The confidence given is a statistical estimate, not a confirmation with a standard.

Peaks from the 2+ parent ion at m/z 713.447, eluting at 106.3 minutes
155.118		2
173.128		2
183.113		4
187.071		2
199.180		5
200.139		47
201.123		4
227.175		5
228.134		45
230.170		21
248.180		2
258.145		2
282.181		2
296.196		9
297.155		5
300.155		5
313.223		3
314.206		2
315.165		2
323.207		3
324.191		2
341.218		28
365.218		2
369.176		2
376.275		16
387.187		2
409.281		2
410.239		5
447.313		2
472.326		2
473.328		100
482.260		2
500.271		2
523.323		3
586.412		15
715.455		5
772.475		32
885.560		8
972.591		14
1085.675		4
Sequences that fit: {"NILLSIGELPK[+229.1629]": 0.99}
Modified residues: a TMT 6/10/11-plex tag on K11
Bonds covered: 9 of 10
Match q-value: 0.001
From protein: Microsomal triglyceride transfer protein large subunit (Mttp, O08601)
Location: 558-568
Organism: Mus musculus
Explained peaks: 173.128 [int. LS-CO], 183.113 [int. LS-H2O], 187.071 [int. GE], 199.180 [int. IL-CO], 200.139 [a2], 201.123 [int. LS], 227.175 [int. IL], 228.134 [b2], 230.170 [whole tag], 258.145 [int. SIG], 296.196 [int. LLS-H2O], 300.155 [int. IGE], 313.223 [a3], 314.206 [int. LLS], 323.207 [b3-H2O], 324.191 [b3-NH3], 341.218 [b3], 376.275 [y1], 387.187 [int. SIGE], 473.328 [y2], 523.323 [b5-H2O], 586.412 [y3], 715.455 [y4], 772.475 [y5], 885.560 [y6], 972.591 [y7], 1085.675 [y8]

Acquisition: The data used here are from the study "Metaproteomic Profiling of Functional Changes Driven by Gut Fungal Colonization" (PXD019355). Sampled organism(s): Mus musculus. Gnotobiotic mice were colonized with a bacterial consortium, a fungal consortium, both, or kept germ-free to study how gut fungi change the host proteome. Jejunal tissue was analysed with TMT 6-plex labelling, with several samples mixed in each run. Sample details: material: jejunal tissue. Proteins were cut into peptides with trypsin. Peptides were fragmented with HCD and the spectra were recorded on Orbitrap Fusion Lumos.